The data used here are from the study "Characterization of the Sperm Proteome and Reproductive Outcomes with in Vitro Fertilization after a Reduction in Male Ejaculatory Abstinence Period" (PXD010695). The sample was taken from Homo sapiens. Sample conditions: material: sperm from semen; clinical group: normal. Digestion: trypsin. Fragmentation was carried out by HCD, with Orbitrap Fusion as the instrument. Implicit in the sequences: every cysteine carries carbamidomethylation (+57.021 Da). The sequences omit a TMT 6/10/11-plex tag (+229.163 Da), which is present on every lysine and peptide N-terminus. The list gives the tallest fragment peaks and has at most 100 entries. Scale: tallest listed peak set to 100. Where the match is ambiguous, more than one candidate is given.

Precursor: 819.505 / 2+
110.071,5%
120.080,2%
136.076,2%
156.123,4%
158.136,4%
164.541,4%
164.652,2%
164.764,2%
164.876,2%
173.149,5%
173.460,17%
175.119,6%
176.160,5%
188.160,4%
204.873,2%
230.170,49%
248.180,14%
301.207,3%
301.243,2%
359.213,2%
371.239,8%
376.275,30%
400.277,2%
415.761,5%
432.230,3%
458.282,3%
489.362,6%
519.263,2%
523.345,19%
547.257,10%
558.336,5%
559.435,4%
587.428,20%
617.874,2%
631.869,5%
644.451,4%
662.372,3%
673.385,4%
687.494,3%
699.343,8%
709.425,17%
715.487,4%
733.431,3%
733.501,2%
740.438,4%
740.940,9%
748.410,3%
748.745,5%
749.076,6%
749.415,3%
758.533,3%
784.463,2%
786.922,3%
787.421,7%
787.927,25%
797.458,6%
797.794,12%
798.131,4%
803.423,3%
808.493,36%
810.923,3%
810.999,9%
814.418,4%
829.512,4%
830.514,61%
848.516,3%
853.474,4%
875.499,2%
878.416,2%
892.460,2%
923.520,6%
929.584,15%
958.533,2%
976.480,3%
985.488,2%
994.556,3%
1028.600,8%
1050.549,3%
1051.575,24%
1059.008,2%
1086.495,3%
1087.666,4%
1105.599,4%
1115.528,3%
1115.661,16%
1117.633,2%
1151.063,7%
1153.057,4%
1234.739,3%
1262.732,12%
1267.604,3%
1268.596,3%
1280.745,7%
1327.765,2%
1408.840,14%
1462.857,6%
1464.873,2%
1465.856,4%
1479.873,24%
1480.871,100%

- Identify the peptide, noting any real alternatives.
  {"KGADVWFK": "confident, 99%"}

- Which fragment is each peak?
  376.28 is y1 | 523.35 is y2 | 709.43 is y3 | 808.49 is y4 | 923.52 is y5 | 994.56 is y6 | 1051.58 is y7 | 587.43 is b1 | 644.45 is b2 | 715.49 is b3 | 830.51 is b4 | 415.76 is b4^2 | 929.58 is b5 | 1115.66 is b6 | 558.34 is b6^2 | 1262.73 is b7 | 631.87 is b7^2 | 559.44 is a1 | 687.49 is a3 | 1087.67 is a6 | 1234.74 is a7 | 120.08 is immonium F | 230.17 is cleaved tag
Probable second peptide in the scan: AVFDETYPDPVR [z=2] - 175.12 is y1 | 371.24 is y3 | 400.28 is b2 | 662.37 is b4 | 892.46 is b6 | 976.48 is y8 | 1267.60 is b9